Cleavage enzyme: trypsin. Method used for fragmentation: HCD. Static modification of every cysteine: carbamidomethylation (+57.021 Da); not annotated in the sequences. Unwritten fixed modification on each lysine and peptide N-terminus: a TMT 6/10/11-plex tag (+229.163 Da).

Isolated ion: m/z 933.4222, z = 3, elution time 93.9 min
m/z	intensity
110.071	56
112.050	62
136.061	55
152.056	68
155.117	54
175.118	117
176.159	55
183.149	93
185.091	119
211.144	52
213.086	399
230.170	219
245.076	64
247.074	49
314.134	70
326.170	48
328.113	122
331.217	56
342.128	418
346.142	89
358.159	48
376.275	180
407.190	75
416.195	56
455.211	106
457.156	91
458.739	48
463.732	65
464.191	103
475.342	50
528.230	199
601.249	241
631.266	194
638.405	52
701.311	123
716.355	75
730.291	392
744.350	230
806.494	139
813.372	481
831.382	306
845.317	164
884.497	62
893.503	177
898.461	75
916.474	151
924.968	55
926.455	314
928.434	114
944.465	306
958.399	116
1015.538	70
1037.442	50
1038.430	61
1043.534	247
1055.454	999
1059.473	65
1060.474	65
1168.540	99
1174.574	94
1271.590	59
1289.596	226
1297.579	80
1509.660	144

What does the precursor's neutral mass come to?
2797.245 Da, the result of (m/z minus 1.00728) times 3.

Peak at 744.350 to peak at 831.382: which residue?
The gap equals 87.032 and corresponds to serine (S), which has a residue mass of 87.032.

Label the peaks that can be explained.
175.118,y1
464.191,y3
601.249,y4
730.291,y5
845.317,y6
958.399,y7
1055.454,y8
528.230,y8++
1168.540,y9
1297.579,y10
1509.660,y12
331.217,b1
631.266,b3
744.350,b4
831.382,b5
944.465,b6
1043.534,b7
1174.574,b8
1289.596,b9
1037.442,y8-H2O
1038.430,y8-NH3
813.372,b5-H2O
926.455,b6-H2O
1271.590,b9-H2O
716.355,a4
916.474,a6
1015.538,a7
183.149,internal LP-CO
185.091,internal DP-CO
211.144,internal LP
213.086,internal DP
245.076,internal DE
247.074,internal MD
326.170,internal PLD
328.113,internal DPD
342.128,internal PDE
346.142,internal VMD
358.159,internal DEL
455.211,internal PDEL
457.156,internal DPDE
110.071,Imm-H
230.170,cleaved tag

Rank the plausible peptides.
TGY(ph)LSIVMDPDELPLDEHCER
Conf.: 99%

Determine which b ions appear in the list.
b1, b3, b4, b5, b6, b7, b8 and b9.

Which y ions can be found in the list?
y1, y3, y4, y5, y6, y7, y8, y9, y10 and y12.

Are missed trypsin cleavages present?
No missed cleavages.